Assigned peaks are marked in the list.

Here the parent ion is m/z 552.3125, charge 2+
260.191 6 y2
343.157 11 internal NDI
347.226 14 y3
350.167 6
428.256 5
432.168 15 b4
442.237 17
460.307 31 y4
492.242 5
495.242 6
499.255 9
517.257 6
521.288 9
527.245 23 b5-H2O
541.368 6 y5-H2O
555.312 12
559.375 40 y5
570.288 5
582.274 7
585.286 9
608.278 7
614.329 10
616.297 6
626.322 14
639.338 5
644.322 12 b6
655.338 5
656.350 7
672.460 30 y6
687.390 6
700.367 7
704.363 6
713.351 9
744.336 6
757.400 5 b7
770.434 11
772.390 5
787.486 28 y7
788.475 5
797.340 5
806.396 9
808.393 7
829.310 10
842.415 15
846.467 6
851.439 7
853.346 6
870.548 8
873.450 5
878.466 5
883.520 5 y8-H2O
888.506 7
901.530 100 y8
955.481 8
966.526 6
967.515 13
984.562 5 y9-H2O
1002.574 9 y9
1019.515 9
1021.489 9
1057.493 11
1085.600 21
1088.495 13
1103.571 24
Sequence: TTNDIVISKL
Assignment confidence: very strong
Theoretical neutral mass: 1102.6234 Da | Precursor mass error: -11.7 ppm | Explained intensity: 46% | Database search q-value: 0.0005 | From protein: Protein Red (IK, Q13123) | Protein positions: 273-282 | Protein's organism: Homo sapiens | Neutral mass: 1102.610 Da | Stretches of unproven order: K9-L10

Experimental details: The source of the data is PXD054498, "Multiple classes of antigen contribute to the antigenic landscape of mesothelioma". Taxonomy: Homo sapiens. The samples were not digested with a protease. These spectra were measured on Bruker Daltonics timsTOF series.